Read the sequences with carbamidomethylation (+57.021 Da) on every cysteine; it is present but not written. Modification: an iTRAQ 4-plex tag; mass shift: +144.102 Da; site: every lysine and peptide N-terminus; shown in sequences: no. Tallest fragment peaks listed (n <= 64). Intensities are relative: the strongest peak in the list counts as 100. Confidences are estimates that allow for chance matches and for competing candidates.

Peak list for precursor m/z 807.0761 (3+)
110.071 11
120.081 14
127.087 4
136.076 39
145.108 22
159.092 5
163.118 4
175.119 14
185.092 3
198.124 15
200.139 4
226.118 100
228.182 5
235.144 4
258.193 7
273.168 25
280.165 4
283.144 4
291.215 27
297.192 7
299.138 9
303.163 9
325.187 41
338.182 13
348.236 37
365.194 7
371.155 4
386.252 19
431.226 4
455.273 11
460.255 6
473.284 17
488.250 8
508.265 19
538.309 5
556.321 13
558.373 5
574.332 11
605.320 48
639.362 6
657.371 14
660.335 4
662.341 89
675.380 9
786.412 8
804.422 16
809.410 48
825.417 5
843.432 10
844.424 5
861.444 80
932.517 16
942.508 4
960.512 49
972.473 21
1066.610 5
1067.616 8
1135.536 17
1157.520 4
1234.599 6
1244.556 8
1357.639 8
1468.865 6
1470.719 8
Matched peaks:
291.215 → y1 +K
348.236 → y2 +G
508.265 → y3 +C
605.320 → y4 +P
303.163 → y4(2+)
662.341 → y5 +G
809.410 → y6 +F
972.473 → y7 +Y
1135.536 → y8 +Y
1234.599 → y9 +V
273.168 → b1 +Q
386.252 → b2 +L
473.284 → b3 +S
574.332 → b4 +T
675.380 → b5 +T
804.422 → b6 +E
861.444 → b7 +G
960.512 → b8 +V
455.273 → b3-H2O
556.321 → b4-H2O
657.371 → b5-H2O
786.412 → b6-H2O
843.432 → b7-H2O
844.424 → b7-NH3
942.508 → b8-H2O
932.517 → a8
198.124 → int(PQ-CO)
226.118 → int(PQ)
325.187 → int(VPQ)
488.250 → int(PQVY)
120.081 → immonium F
136.076 → immonium Y
145.108 → tag ion
Sequence: QLSTTEGVPQVYYFGPCGK
Assignment confidence: high
Mods: only the fixed ones | Formula: C104[13C]6H167N25[15N]2O32S | Precursor error: -2.8 ppm | Bonds covered: 17 of 18 | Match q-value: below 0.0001 | Protein's organism: Mus musculus | Measured neutral mass: 2418.206 Da

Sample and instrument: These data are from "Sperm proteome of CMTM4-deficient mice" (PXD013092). organism=Mus musculus. The sample: material: sperm; itraq mix: Cmtm4 knockout and wild type. The enzyme used for digestion was trypsin. Instrument: Q Exactive.